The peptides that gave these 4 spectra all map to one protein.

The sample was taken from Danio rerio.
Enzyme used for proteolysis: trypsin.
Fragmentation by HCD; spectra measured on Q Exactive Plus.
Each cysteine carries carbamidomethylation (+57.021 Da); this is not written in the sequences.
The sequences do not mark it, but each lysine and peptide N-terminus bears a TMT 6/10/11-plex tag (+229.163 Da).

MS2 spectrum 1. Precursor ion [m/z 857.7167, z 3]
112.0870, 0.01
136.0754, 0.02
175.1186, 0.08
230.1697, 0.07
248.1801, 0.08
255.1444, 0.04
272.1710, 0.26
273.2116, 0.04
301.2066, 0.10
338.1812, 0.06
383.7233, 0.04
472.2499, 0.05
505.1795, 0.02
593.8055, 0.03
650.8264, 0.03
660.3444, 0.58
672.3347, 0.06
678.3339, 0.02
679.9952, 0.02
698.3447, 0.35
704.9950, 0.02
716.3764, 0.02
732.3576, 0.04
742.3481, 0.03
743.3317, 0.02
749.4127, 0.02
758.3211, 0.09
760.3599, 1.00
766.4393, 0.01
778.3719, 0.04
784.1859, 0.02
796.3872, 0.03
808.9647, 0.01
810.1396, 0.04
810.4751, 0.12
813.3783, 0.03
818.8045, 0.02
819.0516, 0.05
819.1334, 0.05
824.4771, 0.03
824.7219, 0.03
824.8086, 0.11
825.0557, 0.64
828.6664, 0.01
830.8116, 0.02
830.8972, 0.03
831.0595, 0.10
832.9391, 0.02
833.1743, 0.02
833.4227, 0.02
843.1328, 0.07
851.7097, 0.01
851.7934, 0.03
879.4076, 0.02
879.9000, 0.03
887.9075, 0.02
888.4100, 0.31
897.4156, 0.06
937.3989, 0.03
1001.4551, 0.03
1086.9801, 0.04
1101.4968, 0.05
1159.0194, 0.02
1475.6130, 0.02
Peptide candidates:
#1 APPRDYQENYQS(ph)DPEAEPR	99%
Matched peaks: p-H3PO4^3 at 825.0557, y6 at 698.3447, b13-H3PO4^2 at 888.4100, y2 at 272.1710, b1 at 301.2066, y1 at 175.1186, intact tag at 230.1697, y4 at 472.2499, b17-H3PO4^2 at 1101.4968, y2-NH3 at 255.1444, b10^2 at 732.3576, b5^2 at 383.7233, a1 at 273.2116, y18-H3PO4^2 at 1086.9801, b12-H3PO4^2 at 830.8972, b9^2 at 650.8264, b15-H3PO4^2 at 1001.4551, b11^2 at 796.3872, b8^2 at 593.8055, b13^2 at 937.3989, y7 at 813.3783, imm. Y at 136.0754, b5-NH3 at 749.4127, p-H2O^3 at 851.7097, imm. R-NH3 at 112.0870, b5 at 766.4393

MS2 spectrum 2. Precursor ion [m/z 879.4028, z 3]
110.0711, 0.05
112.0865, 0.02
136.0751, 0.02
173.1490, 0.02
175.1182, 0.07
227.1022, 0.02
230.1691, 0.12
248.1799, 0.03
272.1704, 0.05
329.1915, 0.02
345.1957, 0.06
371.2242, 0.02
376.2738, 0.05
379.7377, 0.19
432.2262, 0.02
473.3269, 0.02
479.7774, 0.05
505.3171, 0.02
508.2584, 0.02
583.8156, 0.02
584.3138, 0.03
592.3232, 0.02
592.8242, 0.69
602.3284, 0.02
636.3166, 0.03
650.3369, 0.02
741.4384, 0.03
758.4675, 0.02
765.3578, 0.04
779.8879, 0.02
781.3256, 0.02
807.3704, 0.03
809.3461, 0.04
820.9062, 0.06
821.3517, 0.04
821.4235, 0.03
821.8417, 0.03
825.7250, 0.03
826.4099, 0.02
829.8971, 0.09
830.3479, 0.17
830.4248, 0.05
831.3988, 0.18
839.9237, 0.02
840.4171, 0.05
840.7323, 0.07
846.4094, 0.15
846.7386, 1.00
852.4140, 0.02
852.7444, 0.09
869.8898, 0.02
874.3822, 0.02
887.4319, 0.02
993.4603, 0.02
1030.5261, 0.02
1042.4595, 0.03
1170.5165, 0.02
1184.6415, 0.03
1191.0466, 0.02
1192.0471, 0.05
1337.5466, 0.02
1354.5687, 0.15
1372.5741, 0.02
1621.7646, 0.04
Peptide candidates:
#1 DYQENYQS(ph)DPEAEPREK	99%
Matched peaks: p-H3PO4^3 at 846.7386, y8^2 at 592.8242, y4^2 at 379.7377, b9-H3PO4 at 1354.5687, intact tag at 230.1691, b1 at 345.1957, y1 at 376.2738, y6^2 at 479.7774, b4 at 765.3578, y8 at 1184.6415, b6 at 1042.4595, b3 at 636.3166, y4-NH3 at 741.4384, y8-NH3^2 at 584.3138, y2 at 505.3171, y9^2 at 650.3369, imm. Y at 136.0751, y4 at 758.4675, b2 at 508.2584, y13-H3PO4^2 at 887.4319, imm. R-NH3 at 112.0865, y8-H2O^2 at 583.8156, int(PE) at 227.1022, y4-NH3^2 at 371.2242, b7 at 1170.5165

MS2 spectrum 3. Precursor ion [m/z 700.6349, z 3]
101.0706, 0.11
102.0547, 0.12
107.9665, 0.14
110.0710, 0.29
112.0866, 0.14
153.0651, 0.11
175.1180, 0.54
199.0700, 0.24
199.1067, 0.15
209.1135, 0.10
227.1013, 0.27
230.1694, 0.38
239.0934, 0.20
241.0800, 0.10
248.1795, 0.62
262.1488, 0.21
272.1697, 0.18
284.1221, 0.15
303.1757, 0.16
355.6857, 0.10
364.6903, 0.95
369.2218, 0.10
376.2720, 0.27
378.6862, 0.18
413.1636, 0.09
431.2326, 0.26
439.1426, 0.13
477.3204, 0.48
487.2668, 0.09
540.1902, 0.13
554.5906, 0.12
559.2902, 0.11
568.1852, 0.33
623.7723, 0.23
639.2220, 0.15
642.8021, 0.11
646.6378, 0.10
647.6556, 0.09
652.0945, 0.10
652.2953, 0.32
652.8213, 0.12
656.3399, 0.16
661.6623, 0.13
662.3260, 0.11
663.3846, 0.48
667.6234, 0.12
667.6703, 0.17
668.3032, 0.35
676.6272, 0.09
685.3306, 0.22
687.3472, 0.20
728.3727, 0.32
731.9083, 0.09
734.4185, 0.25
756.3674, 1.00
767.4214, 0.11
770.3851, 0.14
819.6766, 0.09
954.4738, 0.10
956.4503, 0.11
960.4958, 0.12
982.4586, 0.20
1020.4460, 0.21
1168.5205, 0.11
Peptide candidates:
#1 EGAES(ph)APEGEM(ox)QQQQR	99%
Matched peaks: b6-H3PO4 at 756.3674, y1 at 175.1180, intact tag at 230.1694, y3 at 431.2326, y10^2 at 623.7723, b5-H3PO4 at 685.3306, y8 at 1020.4460, b8-H3PO4 at 982.4586, y5 at 687.3472, y2 at 303.1757, int(PEG) at 284.1221, imm. R-NH3 at 112.0866, y6-CH4SO at 770.3851, imm. E at 102.0547, y4 at 559.2902, y8-CH4SO at 956.4503, imm. Q at 101.0706, b10-H3PO4 at 1168.5205, int(PEGE) at 413.1636, b3 at 487.2668

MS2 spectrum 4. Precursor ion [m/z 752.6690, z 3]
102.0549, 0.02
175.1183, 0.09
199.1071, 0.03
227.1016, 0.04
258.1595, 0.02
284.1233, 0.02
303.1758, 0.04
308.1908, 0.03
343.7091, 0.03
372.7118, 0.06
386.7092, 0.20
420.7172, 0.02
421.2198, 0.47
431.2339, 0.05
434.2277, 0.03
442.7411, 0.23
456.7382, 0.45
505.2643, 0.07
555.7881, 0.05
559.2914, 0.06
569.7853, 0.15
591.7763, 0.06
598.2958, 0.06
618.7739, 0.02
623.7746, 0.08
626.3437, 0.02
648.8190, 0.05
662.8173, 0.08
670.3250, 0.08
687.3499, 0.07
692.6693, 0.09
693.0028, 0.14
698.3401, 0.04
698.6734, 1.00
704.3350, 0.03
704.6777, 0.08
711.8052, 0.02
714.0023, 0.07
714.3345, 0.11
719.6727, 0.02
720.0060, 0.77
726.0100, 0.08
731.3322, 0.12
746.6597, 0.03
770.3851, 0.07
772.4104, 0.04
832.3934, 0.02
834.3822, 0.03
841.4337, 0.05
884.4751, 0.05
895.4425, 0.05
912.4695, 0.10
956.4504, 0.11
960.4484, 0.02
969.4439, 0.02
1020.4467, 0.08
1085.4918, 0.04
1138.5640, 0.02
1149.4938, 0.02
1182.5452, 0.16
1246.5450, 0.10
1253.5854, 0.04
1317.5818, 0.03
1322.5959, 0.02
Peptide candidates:
#1 REGAES(ph)APEGEM(ox)QQQQR	99%
Matched peaks: p-H3PO4^3 at 720.0060, b6-H3PO4^2 at 421.2198, b7-H3PO4^2 at 456.7382, b5^2 at 386.7092, y10-CH4SO at 1182.5452, b9-H3PO4^2 at 569.7853, p-CH4SO^3 at 731.3322, y8-CH4SO at 956.4504, b7-H3PO4 at 912.4695, y10 at 1246.5450, y1 at 175.1183, b11-H3PO4^2 at 662.8173, y10^2 at 623.7746, y8 at 1020.4467, y5-NH3 at 670.3250, y5 at 687.3499, y6-CH4SO at 770.3851, b8-H3PO4^2 at 505.2643, y4 at 559.2914, b10-H3PO4^2 at 598.2958, y10-CH4SO^2 at 591.7763, y3 at 431.2339, b6-H3PO4 at 841.4337, y2 at 303.1758, y9-CH4SO at 1085.4918, y11-CH4SO at 1253.5854, int(PE) at 227.1016, b5 at 772.4104, y6 at 834.3822, y11 at 1317.5818, p-H2O^3 at 746.6597, int(PE-CO) at 199.1071, y9 at 1149.4938, b9^2 at 618.7739, b9-H3PO4 at 1138.5640, imm. E at 102.0549, b2^2 at 258.1595, int(PEG) at 284.1233, b4-NH3 at 626.3437, b11^2 at 711.8052

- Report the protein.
  Y-box-binding protein 1 (ybx1, B5DE31).

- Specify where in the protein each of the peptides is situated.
  APPRDYQENYQSDPEAEPR (133-151), DYQENYQSDPEAEPREK (137-153), REGAESAPEGEMQQQQR (154-170), EGAESAPEGEMQQQQR (155-170).

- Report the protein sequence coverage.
  38/310 residues (12%).